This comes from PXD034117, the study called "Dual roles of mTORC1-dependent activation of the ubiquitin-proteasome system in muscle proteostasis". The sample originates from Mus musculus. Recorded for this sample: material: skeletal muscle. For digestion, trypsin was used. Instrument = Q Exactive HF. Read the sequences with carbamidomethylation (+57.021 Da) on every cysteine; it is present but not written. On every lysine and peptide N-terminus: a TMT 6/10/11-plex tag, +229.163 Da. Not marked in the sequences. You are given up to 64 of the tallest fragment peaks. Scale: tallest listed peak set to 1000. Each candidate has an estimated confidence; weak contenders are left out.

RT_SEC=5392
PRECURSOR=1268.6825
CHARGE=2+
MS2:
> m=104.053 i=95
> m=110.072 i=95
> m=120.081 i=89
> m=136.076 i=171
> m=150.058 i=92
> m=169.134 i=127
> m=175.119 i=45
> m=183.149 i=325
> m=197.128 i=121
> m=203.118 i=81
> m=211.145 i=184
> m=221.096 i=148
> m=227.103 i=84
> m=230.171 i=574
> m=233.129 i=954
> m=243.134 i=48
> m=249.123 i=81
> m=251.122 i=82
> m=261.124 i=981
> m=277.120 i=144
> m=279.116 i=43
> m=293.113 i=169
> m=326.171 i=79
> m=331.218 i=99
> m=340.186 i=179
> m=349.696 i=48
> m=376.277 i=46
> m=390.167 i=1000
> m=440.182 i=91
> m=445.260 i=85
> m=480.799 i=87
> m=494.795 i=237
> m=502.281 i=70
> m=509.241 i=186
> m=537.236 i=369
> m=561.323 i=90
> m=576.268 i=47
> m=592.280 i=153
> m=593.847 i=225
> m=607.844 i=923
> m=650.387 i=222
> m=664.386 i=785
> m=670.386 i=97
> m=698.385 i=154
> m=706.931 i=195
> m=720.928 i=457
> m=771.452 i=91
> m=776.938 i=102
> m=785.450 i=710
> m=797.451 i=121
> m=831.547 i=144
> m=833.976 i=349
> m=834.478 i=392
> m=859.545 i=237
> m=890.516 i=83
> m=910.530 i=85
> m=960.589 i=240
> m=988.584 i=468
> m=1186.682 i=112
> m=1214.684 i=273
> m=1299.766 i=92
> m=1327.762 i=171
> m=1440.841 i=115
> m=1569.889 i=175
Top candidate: TNGKEPELLEPIPYEFMA
Probability: 0.99
PTMs: only the fixed ones
Elemental formula: C111[13C]8H184N22[15N]2O34S
Monoisotopic mass: 2535.3337 Da
Precursor error: +6.6 ppm
Share of listed intensity explained: 49%
Bond coverage: 12 of 17
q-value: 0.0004
Protein: Large ribosomal subunit protein eL21 (Rpl21, O09167)
Order not shown by the fragments: P6-E7, P13-F16, M17-A18
Assigned peaks: 390.167: int. PYE | 785.450: b10^2 | 230.171: cleaved tag | 988.584: b5 | 720.928: b9^2 | 834.478: b11^2 13C | 537.236: int. PYEF | 833.976: b11^2 | 1214.684: b7 | 960.589: a5 | 859.545: b4 | 340.186: int. PEL | 1569.889: b10 | 1327.762: b8 | 136.076: Imm-Y | 221.096: y2 | 831.547: a4 | 1440.841: b9 | 1186.682: a7 | 776.938: b10-NH3^2 | 331.218: b1 | 104.053: Imm-M | 1299.766: a8 | 440.182: int. YEF | 120.081: Imm-F | 445.260: b2 | 890.516: b12^2 | 502.281: b3